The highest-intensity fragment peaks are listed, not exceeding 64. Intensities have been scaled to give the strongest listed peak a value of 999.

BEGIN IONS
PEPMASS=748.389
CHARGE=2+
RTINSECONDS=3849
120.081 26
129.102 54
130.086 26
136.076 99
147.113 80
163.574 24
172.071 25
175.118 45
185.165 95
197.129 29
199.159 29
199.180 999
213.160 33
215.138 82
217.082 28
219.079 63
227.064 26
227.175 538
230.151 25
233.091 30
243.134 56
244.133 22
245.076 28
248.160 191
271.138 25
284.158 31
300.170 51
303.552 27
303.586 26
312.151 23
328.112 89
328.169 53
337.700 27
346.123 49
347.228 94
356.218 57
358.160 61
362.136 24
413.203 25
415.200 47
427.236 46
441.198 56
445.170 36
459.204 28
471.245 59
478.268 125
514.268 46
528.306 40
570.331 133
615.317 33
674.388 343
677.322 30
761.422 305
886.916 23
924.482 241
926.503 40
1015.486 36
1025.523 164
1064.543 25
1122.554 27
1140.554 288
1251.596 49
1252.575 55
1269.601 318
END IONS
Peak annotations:
147.113 y1 +K
248.160 y2 +T
347.228 y3 +V
478.268 y4 +M
674.388 y6 +PV
337.700 y6(2+)
761.422 y7 +S
924.482 y8 +Y
1025.523 y9 +T
1140.554 y10 +D
1269.601 y11 +E
227.175 b2 +LL
356.218 b3 +E
471.245 b4 +D
129.102 y1-H2O
130.086 y1-NH3
230.151 y2-H2O
1122.554 y10-H2O
1251.596 y11-H2O
1252.575 y11-NH3
199.180 a2
197.129 int. PV
215.138 int. LE-CO
217.082 int. DT
227.064 int. ED-H2O
243.134 int. LE
245.076 int. ED
284.158 int. SPV
328.112 int. EDT-H2O
328.169 int. PVM
346.123 int. EDT
358.160 int. LED
415.200 int. SPVM
427.236 int. PVMV
136.076 imm. Y
Putative peptide: LLEDTYSPVMVTK (99%)
Formula: C67H110N14O22S
Monoisotopic mass: 1494.7640 Da
Intensity explained: 81%
Cleavages seen: 10 of 12
Protein: Xaa-Pro aminopeptidase 2 (XPNPEP2, E1B735)
Location: 341-353
Protein's organism: Bos taurus
Precursor neutral mass: 1494.763 Da

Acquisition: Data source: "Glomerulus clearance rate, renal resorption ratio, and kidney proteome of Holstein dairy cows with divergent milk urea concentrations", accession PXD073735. organism=Bos taurus. Sample details: strain: German Holstein; material: kidney cortex and medulla; medium: total mixed ration, 15% crude protein. Digestion protease: trypsin. Run on Q Exactive HF.